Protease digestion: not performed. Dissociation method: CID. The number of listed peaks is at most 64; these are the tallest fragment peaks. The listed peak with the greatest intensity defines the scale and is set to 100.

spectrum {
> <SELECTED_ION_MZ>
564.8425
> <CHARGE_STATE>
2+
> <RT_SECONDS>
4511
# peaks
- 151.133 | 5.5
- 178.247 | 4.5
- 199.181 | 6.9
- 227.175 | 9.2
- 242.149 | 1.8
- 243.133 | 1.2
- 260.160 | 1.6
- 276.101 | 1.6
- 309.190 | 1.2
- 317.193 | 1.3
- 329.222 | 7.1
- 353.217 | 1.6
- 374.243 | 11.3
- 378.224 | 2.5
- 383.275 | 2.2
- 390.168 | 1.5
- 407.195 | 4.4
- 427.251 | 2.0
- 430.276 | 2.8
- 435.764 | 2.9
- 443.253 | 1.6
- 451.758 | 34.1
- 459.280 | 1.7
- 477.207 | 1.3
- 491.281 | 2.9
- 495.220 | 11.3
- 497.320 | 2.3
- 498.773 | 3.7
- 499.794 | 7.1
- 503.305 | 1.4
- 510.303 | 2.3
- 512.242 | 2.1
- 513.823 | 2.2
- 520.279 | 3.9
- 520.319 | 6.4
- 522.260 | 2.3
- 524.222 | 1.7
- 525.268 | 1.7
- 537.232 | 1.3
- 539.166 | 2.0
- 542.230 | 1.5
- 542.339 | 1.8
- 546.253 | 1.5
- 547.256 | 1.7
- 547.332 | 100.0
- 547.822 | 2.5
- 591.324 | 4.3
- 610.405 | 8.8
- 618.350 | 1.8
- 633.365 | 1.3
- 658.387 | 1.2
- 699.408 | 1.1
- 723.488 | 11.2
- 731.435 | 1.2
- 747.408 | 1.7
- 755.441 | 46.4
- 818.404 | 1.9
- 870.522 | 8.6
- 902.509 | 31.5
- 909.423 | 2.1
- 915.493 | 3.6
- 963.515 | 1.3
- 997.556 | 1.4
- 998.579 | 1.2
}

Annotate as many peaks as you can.
199.181 → a2+
227.175 → b2+
317.193 → y3+
374.243 → b3+
378.224 → y7++
430.276 → y4+
451.758 → y8++
520.319 → b9++
658.387 → y6+
699.408 → b6+
755.441 → y7+
902.509 → y8+

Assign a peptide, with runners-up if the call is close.
ILFPDIIARA
Certainty: 0.99
Probable co-eluting peptide: RLLNILM[+15.9949]QL, 2+, precursor 565.34. Ions: y2+ 260.160, b3+ 383.275, y3+ 407.195, b4+ 497.320, y4+ 520.279, b5+ 610.405, y5+ 633.365, b6+ 723.488, y6+ 747.408, b7+ 870.522, b8+ 998.579